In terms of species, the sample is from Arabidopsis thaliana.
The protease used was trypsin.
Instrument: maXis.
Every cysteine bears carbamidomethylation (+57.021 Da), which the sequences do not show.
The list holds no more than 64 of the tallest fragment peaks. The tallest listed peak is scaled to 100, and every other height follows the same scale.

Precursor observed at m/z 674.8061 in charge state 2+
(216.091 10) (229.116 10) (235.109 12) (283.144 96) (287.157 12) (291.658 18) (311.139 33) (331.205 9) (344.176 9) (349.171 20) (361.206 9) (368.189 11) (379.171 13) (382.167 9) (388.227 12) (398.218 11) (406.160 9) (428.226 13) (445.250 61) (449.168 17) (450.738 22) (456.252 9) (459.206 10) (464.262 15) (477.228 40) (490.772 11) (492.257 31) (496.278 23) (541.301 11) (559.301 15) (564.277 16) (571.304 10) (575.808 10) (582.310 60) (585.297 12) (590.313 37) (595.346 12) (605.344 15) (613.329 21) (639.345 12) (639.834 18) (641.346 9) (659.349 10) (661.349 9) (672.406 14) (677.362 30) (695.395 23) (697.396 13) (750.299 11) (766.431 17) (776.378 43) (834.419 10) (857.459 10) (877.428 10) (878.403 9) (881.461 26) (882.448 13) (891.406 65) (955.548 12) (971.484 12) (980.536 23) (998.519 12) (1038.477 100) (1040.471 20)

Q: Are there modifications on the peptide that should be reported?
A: No reportable modification.

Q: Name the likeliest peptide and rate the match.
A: YFFDGEIQSDK
Estimated confidence: 99%
Runners-up: none found

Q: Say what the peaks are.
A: y3 +SDK (349.171); y4 +Q (477.228); y5 +I (590.313); y7 +GE (776.378); y8 +D (891.406); y9 +F (1038.477); b2 +YF (311.139); a2 (283.144); int(FDGE) (449.168)